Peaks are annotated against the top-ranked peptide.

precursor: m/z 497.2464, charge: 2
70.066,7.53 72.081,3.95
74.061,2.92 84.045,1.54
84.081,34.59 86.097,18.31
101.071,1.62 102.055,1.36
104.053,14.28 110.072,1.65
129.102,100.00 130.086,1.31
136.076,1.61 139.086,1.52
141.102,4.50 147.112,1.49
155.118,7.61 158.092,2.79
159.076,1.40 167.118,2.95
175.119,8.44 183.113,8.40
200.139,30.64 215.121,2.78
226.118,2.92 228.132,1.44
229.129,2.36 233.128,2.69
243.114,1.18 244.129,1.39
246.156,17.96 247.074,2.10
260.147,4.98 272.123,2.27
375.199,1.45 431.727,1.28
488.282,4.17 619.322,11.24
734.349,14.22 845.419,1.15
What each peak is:
m/z 84.045: Imm-E-H2O
m/z 84.081: Imm-K-NH3
m/z 86.097: Imm-L/I
m/z 102.055: Imm-E
m/z 104.053: Imm-M
m/z 158.092: y1-NH3+
m/z 175.119: y1+
m/z 229.129: y2-NH3+
m/z 243.114: b2-NH3+
m/z 246.156: y2+
m/z 375.199: y3+
m/z 431.727: y7++
m/z 488.282: y4+
m/z 619.322: y5+
m/z 734.349: y6+
m/z 845.419: y7-NH3+
Sequences that fit: {"MKDMLEAR": "almost certain, 99%"}
PTMs: none; Mass error: -0.1 ppm; Matched intensity: 41%; Bond coverage: 7 of 7; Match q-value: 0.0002; Protein match: Global transcriptional regulator CodY (codY, A0A0B6AJ62); Order not shown by the fragments: none

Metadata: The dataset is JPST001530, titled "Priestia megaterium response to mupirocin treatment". The specimen is from Priestia megaterium NBRC 15308 = ATCC 14581. Proteomic analysis of Priestia megaterium cells on a Q Exactive mass spectrometer. The sample: strain: NBRC 15308 (ATCC 14581). The protease here was trypsin. What were the spectra measured on? Q Exactive.